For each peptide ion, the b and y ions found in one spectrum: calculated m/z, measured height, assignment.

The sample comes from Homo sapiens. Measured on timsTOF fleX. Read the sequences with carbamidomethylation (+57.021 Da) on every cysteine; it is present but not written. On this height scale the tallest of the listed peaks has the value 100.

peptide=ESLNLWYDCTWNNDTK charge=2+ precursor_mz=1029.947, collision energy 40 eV
444.209	14	b4
477.230	38	y4
557.293	97	b5
743.372	28	b6
777.353	100	y6
878.400	87	y7
906.436	52	b7
1021.463	43	b8
1038.431	66	y8
1153.458	28	y9
1316.521	51	y10
1468.620	64	b11

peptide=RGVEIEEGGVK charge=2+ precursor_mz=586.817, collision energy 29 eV
442.241	71	b4
489.267	96	y5
555.325	69	b5
684.367	65	b6
731.393	100	y7
813.410	67	b7
870.432	68	b8
927.453	61	b9
959.504	32	y9
1016.526	12	y10
1026.521	13	b10

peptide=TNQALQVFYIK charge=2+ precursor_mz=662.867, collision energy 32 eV
216.098	54	b2
260.197	44	y2
344.156	100	b3
415.194	61	b4
423.260	64	y3
528.278	57	b5
570.329	89	y4
656.336	59	b6
669.397	25	y5
755.405	47	b7
797.456	83	y6
910.540	86	y7
981.577	65	y8
1109.635	9	y9

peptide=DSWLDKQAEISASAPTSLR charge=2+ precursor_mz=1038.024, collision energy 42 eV
617.257	45	b5
731.405	87	y7
745.352	64	b6
802.442	100	y8
873.410	20	b7
889.474	15	y9
944.447	72	b8
1131.600	36	y11
1186.574	50	b10
1202.638	55	y12
1273.606	48	b11
1330.696	26	y13